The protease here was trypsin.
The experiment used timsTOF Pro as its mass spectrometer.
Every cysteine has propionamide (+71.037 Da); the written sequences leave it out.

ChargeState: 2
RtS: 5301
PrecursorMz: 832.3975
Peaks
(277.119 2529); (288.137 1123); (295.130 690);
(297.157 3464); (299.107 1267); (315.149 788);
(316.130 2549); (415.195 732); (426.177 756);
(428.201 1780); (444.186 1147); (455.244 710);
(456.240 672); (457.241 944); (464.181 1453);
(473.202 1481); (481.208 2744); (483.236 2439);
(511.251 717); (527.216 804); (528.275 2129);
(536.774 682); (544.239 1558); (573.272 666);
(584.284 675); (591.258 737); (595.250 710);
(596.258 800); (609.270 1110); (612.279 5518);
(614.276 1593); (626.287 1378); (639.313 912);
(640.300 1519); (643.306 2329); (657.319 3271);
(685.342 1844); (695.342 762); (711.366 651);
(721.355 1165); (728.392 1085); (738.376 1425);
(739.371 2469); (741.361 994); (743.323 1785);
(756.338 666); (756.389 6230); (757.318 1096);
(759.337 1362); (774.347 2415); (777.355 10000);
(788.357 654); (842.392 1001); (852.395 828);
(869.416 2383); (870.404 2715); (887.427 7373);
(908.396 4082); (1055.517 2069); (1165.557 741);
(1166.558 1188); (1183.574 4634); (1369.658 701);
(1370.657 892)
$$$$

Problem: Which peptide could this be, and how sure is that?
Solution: IAGTNAEVMPAQWEF, 99%

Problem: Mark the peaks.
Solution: y(2)-H2O (277.12), y(2) (295.13), int. PAQ (297.16), int. WE (316.13), int. QWE-H2O (426.18), int. QWE (444.19), b(5) (457.24), y(3) (481.21), int. PAQW (483.24), b(6)-NH3 (511.25), b(6) (528.28), y(4)-H2O (591.26), y(4) (609.27), int. PAQWE (612.28), b(7)-H2O (639.31), b(7)-NH3 (640.30), b(7) (657.32), a(8) (728.39), b(8)-H2O (738.38), b(8) (756.39), y(6) (777.36), b(9)-H2O (869.42), b(9)-NH3 (870.40), b(9) (887.43), y(7) (908.40), b(11) (1055.52), b(12)-H2O (1165.56), b(12)-NH3 (1166.56), b(12) (1183.57), b(13) (1369.66), b(13) M+1 (1370.66)

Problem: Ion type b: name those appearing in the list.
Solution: b5, b6, b7, b8, b9, b11, b12 and b13.

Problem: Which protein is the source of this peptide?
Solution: Glutamine synthetase (GLUL, P15104), residues 190 to 204.